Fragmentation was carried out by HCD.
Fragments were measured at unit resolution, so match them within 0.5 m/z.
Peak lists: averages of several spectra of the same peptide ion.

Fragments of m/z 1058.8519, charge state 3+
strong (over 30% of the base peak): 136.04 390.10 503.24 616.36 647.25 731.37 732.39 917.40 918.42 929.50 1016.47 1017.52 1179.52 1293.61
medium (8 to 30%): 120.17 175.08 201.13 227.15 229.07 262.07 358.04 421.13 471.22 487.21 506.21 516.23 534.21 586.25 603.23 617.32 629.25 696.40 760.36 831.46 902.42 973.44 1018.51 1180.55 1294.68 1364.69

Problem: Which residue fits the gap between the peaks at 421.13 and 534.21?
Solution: Measured gap 113.08 versus residue mass 113.08: a match to leucine or isoleucine (L/I).

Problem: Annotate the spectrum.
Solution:
- 136.04: imm. Y
- 175.08: y1
- 262.07: y2
- 390.10: y3
- 421.13: b4
- 487.21: b10²⁺
- 503.24: y4
- 506.21: a5
- 516.23: b5-H2O or b11²⁺
- 534.21: b5
- 616.36: y5
- 617.32: y5 isotope
- 629.25: b6-H2O
- 647.25: b6
- 731.37: y6
- 760.36: b7
- 831.46: b8
- 902.42: b9
- 917.40: y7
- 918.42: y7 isotope
- 973.44: b10
- 1016.47: y8
- 1017.52: y8 isotope
- 1179.52: y9
- 1180.55: y9 isotope
- 1293.61: y10
- 1294.68: y10 isotope
- 1364.69: y11

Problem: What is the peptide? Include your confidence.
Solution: M[Oxidation]GTDLLLAAAGETAGGYTTANYVWDLLQSR
Conf.: 99%

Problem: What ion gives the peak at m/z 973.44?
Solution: That's b10 at m/z 973.44, in other words the first 10 residues (MGTDLLLAAA), charge 1+.

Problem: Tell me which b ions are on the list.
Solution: b4, b5, b6, b7, b8, b9 and b10.